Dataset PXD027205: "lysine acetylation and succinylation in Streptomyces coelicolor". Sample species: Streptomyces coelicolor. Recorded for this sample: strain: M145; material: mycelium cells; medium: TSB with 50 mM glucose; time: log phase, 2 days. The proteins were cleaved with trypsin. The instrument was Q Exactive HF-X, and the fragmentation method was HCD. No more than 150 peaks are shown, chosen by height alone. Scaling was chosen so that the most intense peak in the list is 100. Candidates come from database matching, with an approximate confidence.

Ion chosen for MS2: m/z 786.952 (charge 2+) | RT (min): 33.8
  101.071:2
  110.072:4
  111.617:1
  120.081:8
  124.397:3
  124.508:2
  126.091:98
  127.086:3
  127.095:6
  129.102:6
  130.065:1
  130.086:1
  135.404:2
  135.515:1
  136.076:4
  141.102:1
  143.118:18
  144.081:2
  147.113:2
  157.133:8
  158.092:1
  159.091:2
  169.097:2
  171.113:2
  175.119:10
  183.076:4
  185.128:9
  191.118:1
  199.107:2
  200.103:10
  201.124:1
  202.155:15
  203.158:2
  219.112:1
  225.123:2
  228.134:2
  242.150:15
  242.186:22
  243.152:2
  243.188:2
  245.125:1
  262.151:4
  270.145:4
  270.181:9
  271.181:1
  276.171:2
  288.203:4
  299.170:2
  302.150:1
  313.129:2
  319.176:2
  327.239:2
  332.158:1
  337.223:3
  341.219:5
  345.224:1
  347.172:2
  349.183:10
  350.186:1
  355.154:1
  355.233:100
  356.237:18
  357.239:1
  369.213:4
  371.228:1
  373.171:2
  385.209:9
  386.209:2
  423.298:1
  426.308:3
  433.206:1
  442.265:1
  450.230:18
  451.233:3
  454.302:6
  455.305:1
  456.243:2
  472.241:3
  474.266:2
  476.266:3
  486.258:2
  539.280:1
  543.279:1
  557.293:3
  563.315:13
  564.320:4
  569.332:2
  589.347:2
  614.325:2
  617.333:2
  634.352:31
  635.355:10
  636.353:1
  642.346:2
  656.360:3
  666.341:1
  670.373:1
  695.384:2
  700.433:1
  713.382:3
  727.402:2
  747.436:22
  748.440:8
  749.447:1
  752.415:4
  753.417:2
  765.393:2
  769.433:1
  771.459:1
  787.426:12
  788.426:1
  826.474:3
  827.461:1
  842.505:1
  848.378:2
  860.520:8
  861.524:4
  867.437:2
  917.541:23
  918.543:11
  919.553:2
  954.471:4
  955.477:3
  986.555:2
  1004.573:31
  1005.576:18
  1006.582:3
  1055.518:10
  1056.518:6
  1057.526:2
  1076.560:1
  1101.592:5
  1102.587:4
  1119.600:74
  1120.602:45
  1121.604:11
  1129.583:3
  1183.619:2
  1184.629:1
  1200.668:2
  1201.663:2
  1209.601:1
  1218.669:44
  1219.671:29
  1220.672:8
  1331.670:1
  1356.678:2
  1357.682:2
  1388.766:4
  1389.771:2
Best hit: LAK[+42.0106]VDSGLIALTSSR
Match confidence: 99%
Molecular formula: C68H121N19O23
Calculated monoisotopic mass: 1571.8883 Da
Intensity explained: 80%
Bonds covered: 13 of 14
Protein match: Secreted protein (SCO6276, Q93S13)
Residues: 101-115
Taxon: Streptomyces coelicolor
Measured neutral mass: 1571.889 Da
Marked peaks: {"355.233": "b3", "126.091": "imm(K(ac)-NH3)", "1119.600": "y11", "1120.602": "y11+i", "1218.669": "y12", "634.352": "y6", "1004.573": "y10", "1219.671": "y12+i", "917.541": "y9", "242.186": "int(K[+42.0106]V-CO)", "747.436": "y7", "450.230": "y4", "356.237": "b3+i", "143.118": "imm(K(ac))", "1005.576": "y10+i", "242.150": "int(AK[+42.0106])", "563.315": "y5", "1121.604": "y11+2i", "918.543": "y9+i", "175.119": "y1", "349.183": "y3", "635.355": "y6+i", "270.181": "int(K[+42.0106]V)", "185.128": "b2", "385.209": "int(K[+42.0106]VD)", "860.520": "y8", "748.440": "y7+i", "157.133": "a2", "1220.672": "y12+2i", "127.095": "imm(K(ac)-NH3)+i", "454.302": "b4", "1101.592": "y11-H2O", "341.219": "int(AK[+42.0106]V)", "861.524": "y8+i", "1388.766": "y13", "564.320": "y5+i", "262.151": "y2", "1102.587": "y11-H2O+i", "1006.582": "y10+2i", "451.233": "y4+i", "426.308": "a4", "713.382": "b7", "826.474": "b8", "337.223": "b3-H2O", "472.241": "int(K[+42.0106]VDS)", "656.360": "b6", "243.188": "int(K[+42.0106]V-CO)+i", "1389.771": "y13+i", "456.243": "int(AK[+42.0106]VD)", "171.113": "int(GL)", "373.171": "int(DSGL)", "569.332": "b5", "386.209": "int(K[+42.0106]VD)+i", "1200.668": "y12-H2O", "919.553": "y9+2i", "1201.663": "y12-H2O+i", "986.555": "y10-H2O", "327.239": "a3", "243.152": "int(AK[+42.0106])+i", "357.239": "b3+2i", "455.305": "b4+i", "433.206": "y4-NH3", "350.186": "y3+i", "636.353": "y6+2i", "371.228": "int(SGLI)", "332.158": "y3-NH3", "158.092": "y1-NH3", "842.505": "y8-H2O", "245.125": "y2-NH3", "749.447": "y7+2i"}